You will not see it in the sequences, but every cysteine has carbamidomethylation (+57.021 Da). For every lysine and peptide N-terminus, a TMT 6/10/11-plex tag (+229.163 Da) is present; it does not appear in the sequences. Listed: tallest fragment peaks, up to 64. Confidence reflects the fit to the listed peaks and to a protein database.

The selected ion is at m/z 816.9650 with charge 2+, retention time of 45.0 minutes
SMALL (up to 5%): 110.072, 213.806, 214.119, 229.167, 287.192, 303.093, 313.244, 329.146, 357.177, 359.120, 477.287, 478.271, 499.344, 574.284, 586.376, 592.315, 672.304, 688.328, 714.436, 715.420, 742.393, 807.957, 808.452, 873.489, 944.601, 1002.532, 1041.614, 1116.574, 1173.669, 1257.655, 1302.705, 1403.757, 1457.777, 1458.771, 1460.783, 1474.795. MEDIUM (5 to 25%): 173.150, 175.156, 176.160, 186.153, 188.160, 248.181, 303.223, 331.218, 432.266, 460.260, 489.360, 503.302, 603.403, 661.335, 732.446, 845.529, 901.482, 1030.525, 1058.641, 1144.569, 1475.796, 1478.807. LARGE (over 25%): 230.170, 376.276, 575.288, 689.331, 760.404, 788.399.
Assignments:
* 376.276 = y1 +K
* 489.360 = y2 +L
* 603.403 = y3 +N
* 732.446 = y4 +E
* 845.529 = y5 +I
* 944.601 = y6 +V
* 1058.641 = y7 +N
* 1173.669 = y8 +D
* 1302.705 = y9 +E
* 331.218 = b1 +T
* 460.260 = b2 +E
* 575.288 = b3 +D
* 689.331 = b4 +N
* 788.399 = b5 +V
* 901.482 = b6 +I
* 1030.525 = b7 +E
* 1144.569 = b8 +N
* 1257.655 = b9 +L
* 586.376 = y3-NH3
* 714.436 = y4-H2O
* 715.420 = y4-NH3
* 1041.614 = y7-NH3
* 672.304 = b4-NH3
* 303.223 = a1
* 432.266 = a2
* 661.335 = a4
* 760.404 = a5
* 873.489 = a6
* 1002.532 = a7
* 1116.574 = a8
* 807.957 = parent-H2O++
* 808.452 = parent-NH3++
* 214.119 = internal NV
* 329.146 = internal DNV
* 357.177 = internal IEN
* 359.120 = internal EDN
* 230.170 = cleaved tag
Top hit: TEDNVIENLK (prob. 99%)
Molecular formula: C65[13C]8H123N15[15N]2O24
Matched intensity: 82%
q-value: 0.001
Protein: Kelch domain-containing protein, putative (PF3D7_1125800, Q8IIA6)
Residues: 57-66
Precursor neutral mass: 1631.915 Da

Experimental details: Sample source (organism): Plasmodium falciparum. Recorded for this sample: run type: fraction series; material: live cells; treatment: SC83288 dose series and vehicle (DMSO); thermal challenge temperature: 37 °C; TMT channels: 10-point SC83288 concentration range and DMSO; fraction: 8. Enzyme: trypsin. Note that the data were acquired on Q Exactive with HCD fragmentation.